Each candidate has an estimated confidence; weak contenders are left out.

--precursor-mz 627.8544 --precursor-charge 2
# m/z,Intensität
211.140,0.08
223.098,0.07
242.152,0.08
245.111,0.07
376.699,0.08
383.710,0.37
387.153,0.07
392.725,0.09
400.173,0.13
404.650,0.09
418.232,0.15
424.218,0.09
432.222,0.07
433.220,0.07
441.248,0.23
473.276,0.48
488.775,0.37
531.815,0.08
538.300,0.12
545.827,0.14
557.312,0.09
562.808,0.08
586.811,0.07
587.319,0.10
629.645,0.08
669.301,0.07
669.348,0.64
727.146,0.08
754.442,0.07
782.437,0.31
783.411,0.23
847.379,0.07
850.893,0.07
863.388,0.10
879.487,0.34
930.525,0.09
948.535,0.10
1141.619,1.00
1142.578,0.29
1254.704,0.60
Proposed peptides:
- LPNGRPFPPLF, probability 99%
Modified residues: none | Molecular formula: C62H91N15O13 | Calculated monoisotopic mass: 1253.6921 Da | Intensity explained: 56% | Bond coverage: 7 of 10 | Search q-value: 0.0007 | Neutral mass: 1253.694 Da | Specificity: one end was not made by the enzyme | Residues whose order the peaks leave open: G4-R5, P6-F7, L10-F11
Matched peaks:
- 211.140: b2
- 473.276: y4
- 488.775: b9++
- 538.300: b5
- 562.808: y10-NH3++
- 669.348: int(PNGRPF)
- 754.442: a7
- 782.437: b7
- 879.487: b8
- 930.525: y8
- 1141.619: y10
- 1254.704: precursor

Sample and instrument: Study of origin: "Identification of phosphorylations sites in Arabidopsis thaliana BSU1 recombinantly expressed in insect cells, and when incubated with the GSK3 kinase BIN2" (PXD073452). Species sampled: Arabidopsis thaliana. Recombinant proteins run on SDS-PAGE, Coomassie-stained bands excised and digested with trypsin or chymotrypsin; nano-LC C18 reversed-phase separation with data-dependent MS/MS on a timsTOF Pro (PASEF) or Orbitrap Fusion (HCD, ion trap MS2). Enzyme: chymotrypsin.